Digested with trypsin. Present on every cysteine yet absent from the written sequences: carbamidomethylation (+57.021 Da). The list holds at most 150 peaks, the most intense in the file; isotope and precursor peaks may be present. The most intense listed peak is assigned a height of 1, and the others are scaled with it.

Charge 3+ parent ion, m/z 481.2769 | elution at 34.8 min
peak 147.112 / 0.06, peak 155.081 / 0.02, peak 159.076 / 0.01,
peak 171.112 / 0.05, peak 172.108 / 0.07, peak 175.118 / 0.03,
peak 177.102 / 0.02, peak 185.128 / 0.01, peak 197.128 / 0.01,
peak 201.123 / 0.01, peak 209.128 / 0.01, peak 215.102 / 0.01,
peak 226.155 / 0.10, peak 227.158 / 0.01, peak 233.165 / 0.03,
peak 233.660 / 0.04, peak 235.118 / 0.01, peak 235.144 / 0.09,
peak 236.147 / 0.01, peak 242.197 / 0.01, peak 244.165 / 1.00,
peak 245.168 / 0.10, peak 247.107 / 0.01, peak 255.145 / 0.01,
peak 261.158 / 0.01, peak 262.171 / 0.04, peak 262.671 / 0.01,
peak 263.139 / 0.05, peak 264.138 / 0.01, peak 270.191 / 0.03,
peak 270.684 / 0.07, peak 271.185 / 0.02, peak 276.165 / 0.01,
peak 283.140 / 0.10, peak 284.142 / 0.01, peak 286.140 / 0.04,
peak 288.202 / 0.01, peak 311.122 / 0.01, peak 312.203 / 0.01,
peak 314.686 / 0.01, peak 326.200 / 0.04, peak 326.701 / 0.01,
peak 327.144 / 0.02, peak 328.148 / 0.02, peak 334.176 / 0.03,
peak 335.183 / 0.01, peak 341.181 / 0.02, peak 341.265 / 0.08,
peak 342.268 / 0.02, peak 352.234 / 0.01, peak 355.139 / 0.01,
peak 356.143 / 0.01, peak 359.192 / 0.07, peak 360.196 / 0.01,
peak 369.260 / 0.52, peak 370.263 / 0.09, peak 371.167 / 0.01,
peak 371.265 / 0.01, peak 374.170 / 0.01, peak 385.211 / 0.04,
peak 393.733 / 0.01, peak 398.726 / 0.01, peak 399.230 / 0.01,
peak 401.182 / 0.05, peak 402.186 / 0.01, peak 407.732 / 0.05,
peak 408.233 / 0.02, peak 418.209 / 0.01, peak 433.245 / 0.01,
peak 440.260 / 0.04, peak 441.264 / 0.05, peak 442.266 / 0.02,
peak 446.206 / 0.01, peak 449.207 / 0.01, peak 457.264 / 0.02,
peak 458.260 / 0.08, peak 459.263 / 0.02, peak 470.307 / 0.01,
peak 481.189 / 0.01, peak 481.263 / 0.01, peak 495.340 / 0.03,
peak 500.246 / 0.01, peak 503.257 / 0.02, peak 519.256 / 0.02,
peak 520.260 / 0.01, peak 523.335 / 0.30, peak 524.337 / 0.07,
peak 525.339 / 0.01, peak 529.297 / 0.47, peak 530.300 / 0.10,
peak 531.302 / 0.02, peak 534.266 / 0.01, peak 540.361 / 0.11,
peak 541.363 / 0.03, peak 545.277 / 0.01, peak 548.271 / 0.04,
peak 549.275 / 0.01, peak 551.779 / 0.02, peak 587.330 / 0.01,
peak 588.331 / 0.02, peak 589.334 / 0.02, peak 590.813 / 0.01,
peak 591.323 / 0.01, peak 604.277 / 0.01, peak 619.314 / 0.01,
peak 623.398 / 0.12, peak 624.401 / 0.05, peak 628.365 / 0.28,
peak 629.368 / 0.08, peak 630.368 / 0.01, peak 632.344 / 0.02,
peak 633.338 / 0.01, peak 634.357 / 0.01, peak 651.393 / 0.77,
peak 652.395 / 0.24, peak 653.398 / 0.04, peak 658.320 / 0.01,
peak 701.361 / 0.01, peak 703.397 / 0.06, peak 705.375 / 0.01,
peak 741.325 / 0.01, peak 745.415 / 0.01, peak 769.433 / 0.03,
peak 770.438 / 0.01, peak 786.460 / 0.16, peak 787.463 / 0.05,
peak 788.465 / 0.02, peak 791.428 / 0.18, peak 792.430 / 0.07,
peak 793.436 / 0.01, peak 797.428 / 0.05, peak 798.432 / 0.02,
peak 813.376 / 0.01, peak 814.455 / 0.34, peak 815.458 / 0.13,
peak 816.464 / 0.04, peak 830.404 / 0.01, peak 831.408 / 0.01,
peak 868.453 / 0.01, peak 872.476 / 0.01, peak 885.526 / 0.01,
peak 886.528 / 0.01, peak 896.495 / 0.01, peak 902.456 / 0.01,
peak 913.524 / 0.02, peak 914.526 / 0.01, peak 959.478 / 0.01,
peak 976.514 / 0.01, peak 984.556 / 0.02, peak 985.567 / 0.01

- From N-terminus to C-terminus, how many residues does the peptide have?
  13 amino acid residues.

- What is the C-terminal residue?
  That is lysine (K).

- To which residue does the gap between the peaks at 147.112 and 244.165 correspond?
  The interval measures 97.053 and matches proline (P), residue mass 97.053.

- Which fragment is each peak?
  m/z 147.112: y1
m/z 155.081: int PG
m/z 171.112: int VA
m/z 197.128: int VP
m/z 215.102: int VD
m/z 226.155: y2-H2O
m/z 227.158: y2-H2O 13C
m/z 233.660: b4++
m/z 235.144: int YV-CO
m/z 236.147: int YV-CO 13C
m/z 242.197: a2
m/z 244.165: y2
m/z 245.168: y2 13C
m/z 262.171: b5++
m/z 262.671: b5++ 13C
m/z 263.139: int YV
m/z 270.191: b2
m/z 283.140: int PGQ
m/z 284.142: int PGQ 13C
m/z 286.140: int AVD
m/z 314.686: y6++
m/z 326.200: b6++
m/z 326.701: b6++ 13C
m/z 334.176: int YVA
m/z 341.181: y3-H2O
m/z 341.265: a3
m/z 342.268: a3 13C
m/z 352.234: b3-NH3
m/z 359.192: y3
m/z 360.196: y3 13C
m/z 369.260: b3
m/z 370.263: b3 13C
m/z 371.265: b3 13C2
m/z 398.726: b7-H2O++
m/z 399.230: b7-H2O++ 13C
m/z 407.732: b7++
m/z 408.233: b7++ 13C
m/z 433.245: int YVAV
m/z 446.206: int PGQY
m/z 457.264: b8++
m/z 458.260: y4
m/z 459.263: y4 13C
m/z 495.340: a5
m/z 523.335: b5
m/z 524.337: b5 13C
m/z 525.339: b5 13C2
m/z 529.297: y5
m/z 530.300: y5 13C
m/z 531.302: y5 13C2
m/z 591.323: b11-NH3++
m/z 623.398: a6
m/z 624.401: a6 13C
m/z 628.365: y6
m/z 629.368: y6 13C
m/z 630.368: y6 13C2
m/z 651.393: b6
m/z 652.395: b6 13C
m/z 653.398: b6 13C2
m/z 786.460: a7
m/z 787.463: a7 13C
m/z 788.465: a7 13C2
m/z 791.428: y7
m/z 792.430: y7 13C
m/z 793.436: y7 13C2
m/z 797.428: b7-NH3
m/z 798.432: b7-NH3 13C
m/z 814.455: b7
m/z 815.458: b7 13C
m/z 816.464: b7 13C2
m/z 885.526: a8
m/z 886.528: a8 13C
m/z 896.495: b8-NH3
m/z 902.456: y8-NH3
m/z 913.524: b8
m/z 914.526: b8 13C
m/z 959.478: y9-NH3
m/z 976.514: y9
m/z 984.556: b9
m/z 985.567: b9 13C

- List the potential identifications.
  RIVPGQYVAVDPK
Confidence in the match: 99%

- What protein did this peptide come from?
  Spliceosome-associated protein 130 A (SAP130A, P0DKL4), residues 113 to 125 (shared; other genes: 1).

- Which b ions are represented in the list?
  b2, b3, b4, b5, b6, b7, b8 and b9.

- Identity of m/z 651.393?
  mz=651.393; ion=b6; description=the first 6 residues (RIVPGQ), charge 1+

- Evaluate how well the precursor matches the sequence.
  Calculated m/z: 481.2769; error: 0.0 ppm.